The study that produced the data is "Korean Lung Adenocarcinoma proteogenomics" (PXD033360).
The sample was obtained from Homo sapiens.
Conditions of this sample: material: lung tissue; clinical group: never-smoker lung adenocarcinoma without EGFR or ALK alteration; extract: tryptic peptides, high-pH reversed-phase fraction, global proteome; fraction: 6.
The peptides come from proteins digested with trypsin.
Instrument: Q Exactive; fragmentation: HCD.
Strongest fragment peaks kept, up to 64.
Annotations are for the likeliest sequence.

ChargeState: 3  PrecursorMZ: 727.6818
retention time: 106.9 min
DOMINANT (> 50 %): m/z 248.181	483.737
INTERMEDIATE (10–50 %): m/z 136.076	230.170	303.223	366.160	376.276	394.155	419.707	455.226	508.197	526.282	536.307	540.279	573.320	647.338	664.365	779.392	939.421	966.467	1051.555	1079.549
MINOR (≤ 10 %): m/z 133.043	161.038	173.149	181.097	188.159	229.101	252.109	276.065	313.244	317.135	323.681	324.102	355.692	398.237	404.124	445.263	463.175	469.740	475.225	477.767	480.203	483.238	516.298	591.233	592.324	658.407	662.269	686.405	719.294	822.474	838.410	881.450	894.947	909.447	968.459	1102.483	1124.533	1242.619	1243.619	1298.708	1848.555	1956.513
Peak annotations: 376.276 [y(1) +K(tmt)]; 536.307 [y(2) +C(cam)]; 664.365 [y(3) +Q]; 779.392 [y(4) +D]; 939.421 [y(5) +C(cam)]; 1102.483 [y(6) +Y]; 838.410 [b(5)]; 419.707 [b(5)(2+)]; 909.447 [b(6) +A]; 455.226 [b(6)(2+)]; 966.467 [b(7) +G]; 483.737 [b(7)(2+)]; 1079.549 [b(8) +I]; 540.279 [b(8)(2+)]; 1242.619 [b(9) +Y]; 647.338 [y(3)-NH3]; 475.225 [b(7)-NH3(2+)]; 881.450 [a(6)]; 1051.555 [a(8)]; 276.065 [C(cam)D internal]; 324.102 [YC(cam) internal]; 404.124 [C(cam)DQ internal]; 133.043 [immonium C(cam)]; 136.076 [immonium Y]; 230.170 [cleaved tag]
Leading candidate: (tmt)-C(cam)IHN(-nh3)TAGIYC(cam)DQC(cam)K(tmt), 70%
Neutral mass: 2180.024 Da